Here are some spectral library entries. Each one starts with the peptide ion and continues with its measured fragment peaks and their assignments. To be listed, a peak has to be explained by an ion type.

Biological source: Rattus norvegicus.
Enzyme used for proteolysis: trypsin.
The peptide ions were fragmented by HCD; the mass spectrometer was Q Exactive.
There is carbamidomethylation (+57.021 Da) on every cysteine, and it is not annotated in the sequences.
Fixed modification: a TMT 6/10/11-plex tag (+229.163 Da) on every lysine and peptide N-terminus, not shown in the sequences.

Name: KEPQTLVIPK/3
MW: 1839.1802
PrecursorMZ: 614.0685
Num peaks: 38
185.165 2 internal LV-CO
213.160 1 internal LV
215.139 2 internal TL
226.118 2 internal PQ
230.170 21 tag ion
237.168 7 y2++
294.218 3 b1++
327.167 2 internal PQT
358.739 22 b2++
376.276 19 y1+
407.265 5 b3++
440.251 2 internal PQTL
471.294 22 b4++
473.328 100 y2+
512.813 11 b5-H2O++
521.819 43 b5++
539.320 2 internal PQTLV
568.402 2 y3-H2O+
569.355 10 b6-H2O++
578.360 52 b6++
586.412 14 y3+
587.423 5 b1+
608.065 3 prec-H2O+++
608.394 5 prec-NH3+++
627.894 40 b7++
684.436 9 b8++
685.481 9 y4+
688.476 3 a2+
716.469 7 b2+
798.564 3 y5+
899.614 3 y6+
941.580 2 b4+
1042.630 3 b5+
1124.722 3 y8+
1127.712 2 a6+
1155.712 5 b6+
1254.780 7 b7+
1367.863 5 b8+
How sure: high

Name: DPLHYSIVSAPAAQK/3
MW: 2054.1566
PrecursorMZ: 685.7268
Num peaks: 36
110.071 52 Imm-H
136.076 18 Imm-Y
141.102 7 internal AP-CO
169.096 10 internal AP
230.170 31 tag ion
240.133 10 internal APA
251.101 3 internal YS
301.128 3 internal HY
345.196 32 b1+
346.699 78 b4++
372.233 10 y5++
376.275 39 y1+
428.231 37 b5++
442.248 9 b2+
462.742 100 b6-H2O++
471.747 87 b6++
487.306 4 y2-NH3+
504.333 21 y2+
519.284 25 b7-H2O++
527.339 17 a3+
528.289 9 b7++
555.332 84 b3+
575.370 41 y3+
577.826 2 b8++
612.333 11 b9-H2O++
646.407 21 y4+
664.397 12 a4+
692.392 32 b4+
743.460 99 y5+
814.495 14 y6+
855.455 6 b5+
901.528 25 y7+
924.476 7 b6-H2O+
942.489 7 b6+
1000.592 13 y8+
1037.559 2 b7-H2O+
How sure: high

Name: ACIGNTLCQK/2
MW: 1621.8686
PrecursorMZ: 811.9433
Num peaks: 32
230.170 100 tag ion
273.212 17 a1+
301.207 33 b1+
376.276 31 y1+
433.243 19 a2+
461.238 42 b2+
487.309 3 y2-NH3+
504.334 14 y2+
546.328 16 a3+
574.322 17 b3+
631.345 10 b4+
664.364 30 y3+
717.391 6 a5+
727.382 7 b5-H2O+
745.386 21 b5+
777.448 12 y4+
802.934 4 prec-H2O++
803.429 15 prec-NH3++
818.438 8 a6+
828.423 3 b6-H2O+
846.433 19 b6+
878.495 14 y5+
931.523 6 a7+
959.517 13 b7+
992.539 8 y6+
1049.561 27 y7+
1091.553 4 a8+
1119.547 10 b8+
1162.645 9 y8+
1219.613 3 a9+
1247.607 7 b9+
1322.677 15 y9+
How sure: high

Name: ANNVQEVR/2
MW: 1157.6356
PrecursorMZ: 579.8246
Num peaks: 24
101.071 8 Imm-Q
102.055 6 Imm-E
158.092 19 y1-NH3+
175.119 85 y1+
229.093 4 internal NN
230.170 73 tag ion
257.161 20 y2-NH3+
258.108 6 internal QE
273.212 7 a1+
274.187 100 y2+
415.250 10 b2+
501.299 11 a3+
529.293 50 b3+
571.313 25 prec-NH3++
600.367 29 a4+
628.362 48 b4+
630.358 5 y5+
744.402 5 y6+
756.421 48 b5+
840.437 6 y7-H2O+
857.464 19 a6+
858.445 18 y7+
885.460 40 b6+
984.531 6 b7+
How sure: high